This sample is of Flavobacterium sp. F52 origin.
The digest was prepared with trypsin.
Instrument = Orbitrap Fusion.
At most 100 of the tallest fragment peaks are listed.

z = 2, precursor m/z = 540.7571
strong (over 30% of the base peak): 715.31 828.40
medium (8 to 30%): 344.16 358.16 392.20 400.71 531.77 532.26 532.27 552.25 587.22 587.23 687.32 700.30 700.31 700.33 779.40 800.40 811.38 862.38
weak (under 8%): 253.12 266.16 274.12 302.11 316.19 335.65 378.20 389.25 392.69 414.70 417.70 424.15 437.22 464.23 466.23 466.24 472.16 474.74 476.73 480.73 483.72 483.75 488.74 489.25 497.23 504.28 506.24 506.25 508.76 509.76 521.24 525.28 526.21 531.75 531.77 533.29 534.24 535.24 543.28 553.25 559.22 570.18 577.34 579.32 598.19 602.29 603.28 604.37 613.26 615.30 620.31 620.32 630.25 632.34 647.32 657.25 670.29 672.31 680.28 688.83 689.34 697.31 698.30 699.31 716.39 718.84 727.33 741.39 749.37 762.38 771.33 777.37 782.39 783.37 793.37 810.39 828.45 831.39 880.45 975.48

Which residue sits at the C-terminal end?
Serine (S).

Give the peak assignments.
y2 +FS 253.12, b2 +KH 266.16, b4 +GN 437.22, b5 +D 552.25, b6 +Y 715.31, b6++ 358.16, b7 +I 828.40, b7++ 414.70, b8 +F 975.48, b5-H2O 534.24, b7-H2O 810.39, b7-NH3 811.38, a6 687.32, a7 800.40, prec-H2O++ 531.75, internal-HGND 424.15

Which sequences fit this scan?
KHGNDYIFS [0.98]

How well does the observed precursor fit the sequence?
-3.7 ppm, based on a calculated m/z of 540.7591.

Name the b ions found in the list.
b2, b4, b5, b6, b7 and b8.

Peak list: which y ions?
y2.

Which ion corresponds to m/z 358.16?
m/z 358.16, ion b6++, the first 6 residues (KHGNDY), charge 2+.